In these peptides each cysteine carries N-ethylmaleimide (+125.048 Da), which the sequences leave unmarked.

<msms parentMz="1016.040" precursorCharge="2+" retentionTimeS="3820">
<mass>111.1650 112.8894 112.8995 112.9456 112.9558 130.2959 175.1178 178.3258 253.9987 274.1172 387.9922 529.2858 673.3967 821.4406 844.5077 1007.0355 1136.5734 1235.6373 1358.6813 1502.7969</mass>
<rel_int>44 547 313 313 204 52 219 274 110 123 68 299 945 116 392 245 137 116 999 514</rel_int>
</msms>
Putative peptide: SWVRPAVVYGGADIGSQLR, 90%
Theoretical neutral mass: 2030.0698 Da
Share of listed intensity explained: 62%
Backbone bonds with an ion: 6 of 18
Observed mass: 2030.065 Da
Order taken from the database: S1-W2, V3-R4, P5-V7, Y9-D13, I14-L18
Assignments: {"y1": 175.12, "b2": 274.12, "b4": 529.29, "y6": 673.40, "y16-NH3^2": 821.44, "parent-H2O^2": 1007.04, "y11": 1136.57, "y12": 1235.64, "b13": 1358.68, "y15": 1502.80}

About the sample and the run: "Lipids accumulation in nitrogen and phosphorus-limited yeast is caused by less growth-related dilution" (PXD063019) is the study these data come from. Organisms in this study: Yarrowia lipolytica and Rhodotorula toruloides. Peptides were produced with trypsin as the protease. Fragmentation | HCD.